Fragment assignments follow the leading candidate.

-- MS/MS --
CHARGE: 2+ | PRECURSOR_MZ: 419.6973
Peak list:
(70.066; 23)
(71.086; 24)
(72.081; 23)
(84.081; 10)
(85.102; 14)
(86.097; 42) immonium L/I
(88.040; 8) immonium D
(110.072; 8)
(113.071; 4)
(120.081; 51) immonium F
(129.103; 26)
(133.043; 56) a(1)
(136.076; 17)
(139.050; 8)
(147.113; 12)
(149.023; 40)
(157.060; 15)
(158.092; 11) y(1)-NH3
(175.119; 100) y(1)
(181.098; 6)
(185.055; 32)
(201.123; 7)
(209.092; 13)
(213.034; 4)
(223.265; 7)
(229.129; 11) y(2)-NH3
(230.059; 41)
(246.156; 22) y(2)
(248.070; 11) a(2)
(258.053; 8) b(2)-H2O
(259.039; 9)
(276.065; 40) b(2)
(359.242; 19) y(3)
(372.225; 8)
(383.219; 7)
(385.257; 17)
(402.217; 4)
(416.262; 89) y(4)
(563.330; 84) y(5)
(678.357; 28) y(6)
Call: C(cam)DFGLAR
Conf.: very strong, 99%
PTMs: carbamidomethylation on C1 | Formula: C35H55N11O11S | Observed mass: 837.380 Da | Order taken from the database: none

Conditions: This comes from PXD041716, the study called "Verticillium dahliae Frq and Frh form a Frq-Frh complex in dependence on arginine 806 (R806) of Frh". This sample is of Verticillium dahliae JR2 origin. Recorded for this sample: strain: JR2; material: mycelium; medium: simulated xylem medium; time: 2 days; extract: GFP pull-down eluate. Proteolysis: trypsin. Spectra were acquired on Q Exactive HF. The software merged each recognised isotope cluster into one peak at charge 1.